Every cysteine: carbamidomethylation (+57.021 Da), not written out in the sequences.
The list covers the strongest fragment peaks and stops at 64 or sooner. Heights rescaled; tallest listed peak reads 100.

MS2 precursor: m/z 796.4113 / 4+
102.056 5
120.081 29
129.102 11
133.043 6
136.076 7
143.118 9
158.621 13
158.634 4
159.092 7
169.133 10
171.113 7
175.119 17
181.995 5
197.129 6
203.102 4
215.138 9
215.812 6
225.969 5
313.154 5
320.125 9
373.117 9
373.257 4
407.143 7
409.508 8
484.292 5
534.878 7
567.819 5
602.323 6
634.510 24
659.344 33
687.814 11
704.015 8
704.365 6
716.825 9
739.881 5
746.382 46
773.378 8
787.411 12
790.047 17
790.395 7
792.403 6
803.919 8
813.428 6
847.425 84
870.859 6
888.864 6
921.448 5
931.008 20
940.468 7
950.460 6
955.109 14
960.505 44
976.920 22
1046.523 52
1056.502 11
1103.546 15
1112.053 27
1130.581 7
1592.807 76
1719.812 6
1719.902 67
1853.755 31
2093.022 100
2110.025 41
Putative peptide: NFGVEKIPQSHIQQICETILTSGENLAR (prob. 0.90)
Modified residues: only the fixed ones; Elemental formula: C137H224N40O45S; Bond coverage: 11 of 27; Taxon: Homo sapiens
Peaks accounted for: 2093.022 (b18-NH3); 847.425 (y8); 1719.902 (b15); 1046.523 (b18-H2O²⁺); 746.382 (y7); 960.505 (y9); 2110.025 (b18); 659.344 (y6); 120.081 (imm F); 1112.053 (b19²⁺); 175.119 (y1); 1103.546 (b19-NH3²⁺); 215.138 (internal TI); 803.919 (b14²⁺); 704.015 (b18³⁺); 940.468 (b16²⁺); 602.323 (y5); 197.129 (internal TI-H2O); 133.043 (imm C(cam)); 739.881 (b13²⁺); 102.056 (imm E)

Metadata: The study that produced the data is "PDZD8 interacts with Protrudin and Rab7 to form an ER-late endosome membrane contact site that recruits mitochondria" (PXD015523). Taxonomy: Homo sapiens. Peptides were generated by digestion with trypsin. Source instrument: Q Exactive Plus. Fragment peaks have been charge-reduced to 1+ wherever their charge could be determined.